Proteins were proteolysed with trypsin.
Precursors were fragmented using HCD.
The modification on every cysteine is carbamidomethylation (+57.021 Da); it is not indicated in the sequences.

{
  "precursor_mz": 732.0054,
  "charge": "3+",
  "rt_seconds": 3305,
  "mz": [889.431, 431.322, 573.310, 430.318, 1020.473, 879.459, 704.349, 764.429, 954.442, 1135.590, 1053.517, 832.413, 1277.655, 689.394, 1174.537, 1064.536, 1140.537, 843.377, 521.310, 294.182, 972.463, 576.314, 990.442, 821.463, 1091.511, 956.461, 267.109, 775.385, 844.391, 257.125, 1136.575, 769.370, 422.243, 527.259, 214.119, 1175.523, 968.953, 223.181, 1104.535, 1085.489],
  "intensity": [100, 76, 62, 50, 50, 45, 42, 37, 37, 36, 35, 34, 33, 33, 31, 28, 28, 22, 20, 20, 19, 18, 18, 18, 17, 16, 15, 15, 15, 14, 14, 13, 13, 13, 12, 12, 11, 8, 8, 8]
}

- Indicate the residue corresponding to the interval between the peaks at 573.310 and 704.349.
  The two peaks differ by 131.039; this matches methionine (M), residue mass 131.040.

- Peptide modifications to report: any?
  The answer is no.

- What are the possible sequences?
  1) EQEIRMGQMAMGGAMGINNR, probability 99%

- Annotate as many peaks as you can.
  - 573.310: y_5
- 704.349: y_6
- 769.370: b_6-H2O
- 775.385: y_7
- 832.413: y_8
- 844.391: b_7
- 889.431: y_9
- 954.442: b_8-H2O
- 968.953: y_18++
- 972.463: b_8
- 1020.473: y_10
- 1085.489: b_9-H2O
- 1091.511: y_11
- 1174.537: b_10

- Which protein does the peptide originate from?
  Non-POU domain-containing octamer-binding protein (NONO, Q15233), residues 379 to 398.